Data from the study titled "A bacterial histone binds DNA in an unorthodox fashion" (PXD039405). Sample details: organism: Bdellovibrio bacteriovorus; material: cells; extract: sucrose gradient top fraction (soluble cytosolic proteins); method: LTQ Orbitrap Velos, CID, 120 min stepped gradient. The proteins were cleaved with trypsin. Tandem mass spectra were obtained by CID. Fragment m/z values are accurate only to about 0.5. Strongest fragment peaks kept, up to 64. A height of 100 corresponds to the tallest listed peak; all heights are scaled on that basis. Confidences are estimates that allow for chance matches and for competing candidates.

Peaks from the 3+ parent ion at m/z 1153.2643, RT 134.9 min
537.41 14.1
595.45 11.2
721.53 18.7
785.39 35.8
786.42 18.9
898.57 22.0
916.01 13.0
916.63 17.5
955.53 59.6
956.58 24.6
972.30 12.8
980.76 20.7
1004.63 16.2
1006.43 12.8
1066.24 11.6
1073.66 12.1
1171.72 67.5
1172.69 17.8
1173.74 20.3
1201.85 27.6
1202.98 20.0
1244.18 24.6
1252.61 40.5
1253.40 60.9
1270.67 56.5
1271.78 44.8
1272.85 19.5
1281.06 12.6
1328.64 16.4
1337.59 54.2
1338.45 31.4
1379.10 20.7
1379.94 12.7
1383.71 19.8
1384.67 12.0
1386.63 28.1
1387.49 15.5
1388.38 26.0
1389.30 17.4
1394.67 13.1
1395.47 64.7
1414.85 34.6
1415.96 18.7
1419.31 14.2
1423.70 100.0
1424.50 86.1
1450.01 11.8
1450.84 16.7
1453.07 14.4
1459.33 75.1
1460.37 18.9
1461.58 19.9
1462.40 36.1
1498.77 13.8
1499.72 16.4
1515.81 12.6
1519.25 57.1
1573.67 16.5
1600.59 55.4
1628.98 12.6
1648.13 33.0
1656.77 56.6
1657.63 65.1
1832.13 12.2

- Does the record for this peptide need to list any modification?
  Yes, modified as follows: carbamidomethylation on C12 and oxidation on M27.

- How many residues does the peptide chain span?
  A total of 31 residues.

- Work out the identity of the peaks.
  1423.70: y25++, 1171.72: y10, 955.53: y8, 1656.77: b30++, 1270.67: y11, 1337.59: b25++, 1271.78: y11 isotope, 785.39: y6, 1201.85: b22++, 956.58: y8 isotope, 898.57: y7, 980.76: b18++, 1461.58: b27++, 1383.71: y12, 786.42: y6 isotope, 1172.69: y10 isotope, 537.41: y4, 1498.77: y13, 1394.67: y24++, 916.01: b17++, 1281.06: b24++, 1384.67: y12 isotope, 595.45: b6-H2O

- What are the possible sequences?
  1) VTLDLAGPVENC[Carbamidomethyl]HVILVEDIVDTGLTM[Oxidation]NYLK, probability 99%

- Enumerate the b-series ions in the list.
  b17, b18, b22, b24, b25, b27 and b30.